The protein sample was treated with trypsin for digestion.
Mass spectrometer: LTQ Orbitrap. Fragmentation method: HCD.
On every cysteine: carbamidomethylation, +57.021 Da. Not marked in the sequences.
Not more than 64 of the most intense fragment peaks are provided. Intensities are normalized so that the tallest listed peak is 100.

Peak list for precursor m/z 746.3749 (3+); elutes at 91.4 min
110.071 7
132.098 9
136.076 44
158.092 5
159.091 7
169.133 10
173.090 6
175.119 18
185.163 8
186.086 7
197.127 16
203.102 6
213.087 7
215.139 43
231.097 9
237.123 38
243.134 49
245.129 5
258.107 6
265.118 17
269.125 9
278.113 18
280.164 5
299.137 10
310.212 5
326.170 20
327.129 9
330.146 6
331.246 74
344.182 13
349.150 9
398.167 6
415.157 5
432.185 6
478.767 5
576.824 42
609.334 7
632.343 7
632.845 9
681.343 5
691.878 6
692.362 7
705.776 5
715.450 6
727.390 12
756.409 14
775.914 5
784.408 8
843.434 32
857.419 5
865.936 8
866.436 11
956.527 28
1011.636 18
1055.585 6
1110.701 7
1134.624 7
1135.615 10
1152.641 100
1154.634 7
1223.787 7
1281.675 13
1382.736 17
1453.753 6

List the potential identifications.
1) LETYYNATEPVISFYDK(+28.03)R (0.90)

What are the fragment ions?
imm. Y 136.076
y1-NH3 158.092
int PV-CO 169.133
int AT 173.090
y1 175.119
int NA 186.086
int PV 197.127
int ET-CO 203.102
int ET-H2O 213.087
a2 215.139
int ET 231.097
int TY-CO 237.123
b2 243.134
int TY 265.118
int YN 278.113
int PVI 310.212
b3-H2O 326.170
y2 331.246
b3 344.182
int YNA 349.150
y7++ 478.767
y9++ 576.824
y4 609.334
y10-H2O++ 632.343
y10-H2O++ isotope 632.845
y11++ 691.878
y12++ 727.390
y5 756.409
y13++ 784.408
y6 843.434
y14-NH3++ 857.419
y14++ 865.936
y14++ isotope 866.436
y7 956.527
y8 1055.585
y9-H2O 1134.624
y9-NH3 1135.615
y9 1152.641
y10 1281.675
y11 1382.736
y12 1453.753

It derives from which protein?
Adenylate kinase isoenzyme 1 (Ak1, Q9R0Y5), residues 150 to 167.